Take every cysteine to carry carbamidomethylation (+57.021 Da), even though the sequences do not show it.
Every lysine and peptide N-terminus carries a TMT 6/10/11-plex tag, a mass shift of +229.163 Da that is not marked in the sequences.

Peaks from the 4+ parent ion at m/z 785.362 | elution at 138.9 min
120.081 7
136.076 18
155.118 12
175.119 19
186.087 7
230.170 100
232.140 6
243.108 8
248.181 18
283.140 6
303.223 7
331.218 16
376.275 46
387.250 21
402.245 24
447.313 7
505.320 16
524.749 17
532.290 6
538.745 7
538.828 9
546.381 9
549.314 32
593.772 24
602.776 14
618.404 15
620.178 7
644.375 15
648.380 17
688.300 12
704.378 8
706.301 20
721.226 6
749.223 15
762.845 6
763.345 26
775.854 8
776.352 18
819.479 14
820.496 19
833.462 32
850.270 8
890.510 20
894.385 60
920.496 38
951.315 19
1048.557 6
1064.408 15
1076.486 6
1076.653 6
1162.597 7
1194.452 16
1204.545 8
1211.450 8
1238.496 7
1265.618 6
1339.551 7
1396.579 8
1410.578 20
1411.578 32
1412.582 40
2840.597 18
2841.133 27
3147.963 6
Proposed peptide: CDNSSM[Oxidation]SLQMGYTQGANQSGQVFGLGR
Chance of being right: 0.65
Other possibilities: CDNSSMSLQM[Oxidation]GYTQGANQSGQVFGLGR (0.25)
The fragments leave the site open.
Protein's organism: Homo sapiens | Neutral mass: 3137.419 Da
Fragment matches for the leading candidate: y1 at 175.119, y2 at 232.140, y4 at 402.245, y5 at 549.314, y6 at 648.380, y8 at 833.462, y9 at 920.496, y10 at 1048.557, y11 at 1162.597, b4 at 706.301, y5-17 at 532.290, b8-64 at 1076.486, b9-64 at 1204.545, int. GAN at 243.108, immonium F at 120.081, immonium Y at 136.076, intact tag at 230.170

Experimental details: The biological material was derived from Homo sapiens. Protein digestion was performed with trypsin. Spectra from Q Exactive, fragmentation method HCD.